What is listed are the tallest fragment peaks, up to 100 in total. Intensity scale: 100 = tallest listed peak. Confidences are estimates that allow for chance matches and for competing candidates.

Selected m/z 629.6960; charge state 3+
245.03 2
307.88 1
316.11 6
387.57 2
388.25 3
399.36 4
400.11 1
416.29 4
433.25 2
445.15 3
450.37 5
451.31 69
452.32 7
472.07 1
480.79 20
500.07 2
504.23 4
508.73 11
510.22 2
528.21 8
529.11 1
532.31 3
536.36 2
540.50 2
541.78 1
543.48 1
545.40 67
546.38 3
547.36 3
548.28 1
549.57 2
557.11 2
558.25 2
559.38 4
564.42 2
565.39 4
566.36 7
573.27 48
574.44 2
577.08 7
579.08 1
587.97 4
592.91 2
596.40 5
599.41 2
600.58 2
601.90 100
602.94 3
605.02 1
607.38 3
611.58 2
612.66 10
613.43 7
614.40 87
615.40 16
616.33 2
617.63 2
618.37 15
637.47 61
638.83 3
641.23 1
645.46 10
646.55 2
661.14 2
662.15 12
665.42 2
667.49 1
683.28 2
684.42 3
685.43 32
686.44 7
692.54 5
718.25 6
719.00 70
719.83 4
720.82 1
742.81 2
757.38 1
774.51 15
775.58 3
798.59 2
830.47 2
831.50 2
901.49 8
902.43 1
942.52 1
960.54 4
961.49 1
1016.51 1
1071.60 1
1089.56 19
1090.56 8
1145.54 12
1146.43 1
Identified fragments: 451.31 y1, 614.40 y2, 685.43 y3, 798.59 y4, 532.31 b2, 645.46 b3, 774.51 b4, 831.50 b5, 416.29 b5++, 960.54 b6, 480.79 b6++, 1089.56 b7, 545.40 b7++, 601.90 b8++, 637.47 b9++, 719.00 b10++, 596.40 y2-H2O, 452.32 y1 iso1, 615.40 y2 iso1, 646.55 b3 iso1, 686.44 y3 iso1, 775.58 b4 iso1, 961.49 b6 iso1, 1090.56 b7 iso1
First choice: (tmtpro)-QVLEGEEIAYK(tmtpro) (high, 99%)
Elemental formula: C73[13C]14H141N15[15N]4O26 | Theoretical neutral mass: 1886.0646 Da | Precursor error: +0.8 ppm | Bond coverage: 9 of 10 | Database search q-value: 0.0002 | Protein match: Lamin-B2 (LMNB2, Q03252) | Species: Homo sapiens | Measured neutral mass: 1886.066 Da

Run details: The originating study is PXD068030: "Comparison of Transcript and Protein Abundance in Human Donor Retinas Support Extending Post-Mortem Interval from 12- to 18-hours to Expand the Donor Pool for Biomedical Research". Sample source (organism): Homo sapiens. Protease used: trypsin. Instrument = Orbitrap Eclipse; fragmentation = CID. Expect fragment mass errors of up to 0.5 m/z.